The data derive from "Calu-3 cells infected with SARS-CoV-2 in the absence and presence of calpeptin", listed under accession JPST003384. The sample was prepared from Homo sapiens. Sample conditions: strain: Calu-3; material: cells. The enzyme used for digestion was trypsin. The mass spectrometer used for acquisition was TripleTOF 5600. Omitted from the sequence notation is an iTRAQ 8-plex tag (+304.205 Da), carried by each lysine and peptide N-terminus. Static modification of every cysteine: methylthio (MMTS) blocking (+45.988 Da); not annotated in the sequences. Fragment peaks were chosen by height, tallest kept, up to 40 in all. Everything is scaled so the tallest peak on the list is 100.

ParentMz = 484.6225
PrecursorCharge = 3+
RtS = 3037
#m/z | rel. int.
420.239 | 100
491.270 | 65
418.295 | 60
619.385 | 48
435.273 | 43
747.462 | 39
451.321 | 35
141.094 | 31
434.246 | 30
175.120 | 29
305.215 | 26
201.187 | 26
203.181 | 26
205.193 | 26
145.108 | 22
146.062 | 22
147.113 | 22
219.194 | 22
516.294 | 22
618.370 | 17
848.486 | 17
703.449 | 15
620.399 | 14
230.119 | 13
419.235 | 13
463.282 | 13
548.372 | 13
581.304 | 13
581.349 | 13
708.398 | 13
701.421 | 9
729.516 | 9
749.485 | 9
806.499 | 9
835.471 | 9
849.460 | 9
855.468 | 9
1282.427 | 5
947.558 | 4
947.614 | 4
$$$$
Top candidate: DAITQALFLR - 0.99
PTMs: only the fixed ones
Molecular formula: C59[13C]7H110N17[15N]O18
Monoisotopic mass: 1450.8451 Da
Precursor error: +0.4 ppm
Cleavages seen: 7 of 9
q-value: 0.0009
Protein: WD repeat-containing protein 3 (WDR3, Q9UNX4)
Residues: 150-159
Measured neutral mass: 1450.846 Da
Order not shown by the fragments: A6-L7, F8-L9
Ion assignments: 175.12 (y1); 305.22 (cleaved tag); 420.24 (b1); 435.27 (y3); 463.28 (a2); 491.27 (b2); 619.39 (y5); 747.46 (y6); 848.49 (y7)